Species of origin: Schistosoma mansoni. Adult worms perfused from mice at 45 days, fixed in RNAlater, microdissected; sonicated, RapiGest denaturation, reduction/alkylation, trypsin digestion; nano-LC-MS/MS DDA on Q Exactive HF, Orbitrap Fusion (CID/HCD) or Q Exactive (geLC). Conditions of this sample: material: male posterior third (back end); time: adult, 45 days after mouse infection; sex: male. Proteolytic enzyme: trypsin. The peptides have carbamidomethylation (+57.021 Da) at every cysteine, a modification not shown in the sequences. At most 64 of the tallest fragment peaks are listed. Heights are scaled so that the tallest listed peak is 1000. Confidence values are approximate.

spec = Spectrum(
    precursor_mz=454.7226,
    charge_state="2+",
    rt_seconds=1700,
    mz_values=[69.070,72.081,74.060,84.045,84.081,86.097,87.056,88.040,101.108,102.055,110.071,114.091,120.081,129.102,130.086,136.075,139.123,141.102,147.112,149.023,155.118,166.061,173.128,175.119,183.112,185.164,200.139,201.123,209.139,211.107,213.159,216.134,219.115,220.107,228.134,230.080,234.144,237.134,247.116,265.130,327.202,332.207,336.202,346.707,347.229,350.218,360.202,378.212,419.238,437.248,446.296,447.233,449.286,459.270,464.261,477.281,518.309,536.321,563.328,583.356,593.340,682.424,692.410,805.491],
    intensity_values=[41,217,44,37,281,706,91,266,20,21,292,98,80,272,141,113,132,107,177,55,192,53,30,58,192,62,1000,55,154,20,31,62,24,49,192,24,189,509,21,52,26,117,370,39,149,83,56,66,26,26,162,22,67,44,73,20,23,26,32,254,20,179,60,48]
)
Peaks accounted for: immonium V at 72.081 | immonium T at 74.060 | immonium K-17 at 84.081 | immonium L/I at 86.097 | immonium D at 88.040 | immonium K at 101.108 | y1-18 at 129.102 | y1-17 at 130.086 | y1 at 147.112 | b2-64 at 183.112 | a2 at 219.115 | b2 at 247.116 | b3 at 360.202
Putative peptide: M(+15.99)VLDTADK
Match confidence: uncertain, 45%
Could also be: something else [uncertain, 55%]
Probably co-isolated: NIVHVLSK/2 at m/z 455.28, with b2 at 228.134 | y2 at 234.144 | b3 at 327.202 | y3 at 347.229 | y4 at 446.296 | b4 at 464.261 | b5 at 563.328 | y5 at 583.356 | y6 at 682.424